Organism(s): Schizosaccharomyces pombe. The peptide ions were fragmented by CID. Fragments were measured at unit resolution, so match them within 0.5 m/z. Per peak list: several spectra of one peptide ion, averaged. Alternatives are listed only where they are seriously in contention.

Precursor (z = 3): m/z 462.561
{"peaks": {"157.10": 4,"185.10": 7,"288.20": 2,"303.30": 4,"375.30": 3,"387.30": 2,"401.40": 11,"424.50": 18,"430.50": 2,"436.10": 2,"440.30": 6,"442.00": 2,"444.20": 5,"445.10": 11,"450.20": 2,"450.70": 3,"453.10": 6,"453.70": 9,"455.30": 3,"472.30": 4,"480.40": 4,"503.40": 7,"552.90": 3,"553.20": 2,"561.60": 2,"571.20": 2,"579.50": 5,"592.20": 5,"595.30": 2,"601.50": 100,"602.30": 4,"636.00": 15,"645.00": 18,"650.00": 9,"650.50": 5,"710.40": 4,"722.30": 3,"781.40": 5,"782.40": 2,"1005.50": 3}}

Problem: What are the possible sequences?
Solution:
1) PSPVSHADDLYGK (confident, 99%)

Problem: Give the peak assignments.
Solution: y(4) (480.40); y(5) (595.30); y(6) (710.40); y(7) (781.40); y(9) (1005.50); y(9) 2+ (503.40); y(10) 2+ (552.90); y(11) 2+ (601.50); y(11) 3+ (401.40); y(12) 2+ (645.00); b(2) (185.10); b(6) 2+ (303.30); b(9) 2+ (453.70); y(8)-H2O 2+ (450.70); y(12)-H2O 2+ (636.00); y(12)-H2O 3+ (424.50); b(8)-H2O 2+ (387.30); a(2) (157.10); a(5) (440.30); b(9)-H2O 2+ or b(9)-NH3 2+ (445.10); y(7) 13C (782.40)

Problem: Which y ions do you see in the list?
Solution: y4, y5, y6, y7, y9, y10, y11 and y12.

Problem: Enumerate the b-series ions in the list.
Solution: b2, b6 and b9.

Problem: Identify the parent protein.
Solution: Large ribosomal subunit protein uL1B (rpl101, O74836), residues 134 to 146.